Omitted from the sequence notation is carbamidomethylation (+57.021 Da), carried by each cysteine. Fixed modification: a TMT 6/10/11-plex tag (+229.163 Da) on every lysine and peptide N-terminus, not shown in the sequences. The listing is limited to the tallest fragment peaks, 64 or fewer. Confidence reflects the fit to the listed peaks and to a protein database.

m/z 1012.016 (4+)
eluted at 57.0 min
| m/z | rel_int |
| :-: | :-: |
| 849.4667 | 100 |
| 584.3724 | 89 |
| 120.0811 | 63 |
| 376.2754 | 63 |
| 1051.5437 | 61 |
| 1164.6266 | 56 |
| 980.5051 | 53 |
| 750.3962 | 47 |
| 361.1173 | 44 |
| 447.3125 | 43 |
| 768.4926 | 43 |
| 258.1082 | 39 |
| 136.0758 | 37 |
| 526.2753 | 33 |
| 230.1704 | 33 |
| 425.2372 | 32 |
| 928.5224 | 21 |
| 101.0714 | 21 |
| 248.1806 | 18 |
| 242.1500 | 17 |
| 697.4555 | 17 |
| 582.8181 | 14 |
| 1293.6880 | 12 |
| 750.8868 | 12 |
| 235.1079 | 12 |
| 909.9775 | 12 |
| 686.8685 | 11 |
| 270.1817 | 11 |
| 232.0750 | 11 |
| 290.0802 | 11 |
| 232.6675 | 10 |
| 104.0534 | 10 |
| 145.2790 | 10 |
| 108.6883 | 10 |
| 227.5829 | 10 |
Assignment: FQSSAVMALQEACEAYLVGLFEDTNLCAIHAK
Estimated probability: 90%
Mods: only the fixed ones
Elemental formula: C173[13C]8H284N42[15N]2O54S3
Calculated mass: 4044.0201 Da
Share of listed intensity explained: 84%
Cleavages seen: 12 of 31
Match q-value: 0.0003
Source protein: Histone H3.1 (H3C1, P68431)
Residues: 85-116
Taxon: Homo sapiens
Neutral mass: 4044.035 Da
Labelled peaks:
376.2754 → y1
447.3125 → y2
584.3724 → y3
697.4555 → y4
768.4926 → y5
928.5224 → y6
750.8868 → y11²⁺
750.3962 → b5
849.4667 → b6
980.5051 → b7
1051.5437 → b8
1164.6266 → b9
232.0750 → int AC
235.1079 → int AY
242.1500 → int LQ
258.1082 → int QE
270.1817 → int LVG
290.0802 → int CE
361.1173 → int EAC
101.0714 → imm Q
104.0534 → imm M
120.0811 → imm F
136.0758 → imm Y
230.1704 → tag ion

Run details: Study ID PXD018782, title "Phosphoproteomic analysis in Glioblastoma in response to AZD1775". Derived from Homo sapiens. Digestion enzyme: trypsin. Precursors were fragmented using HCD.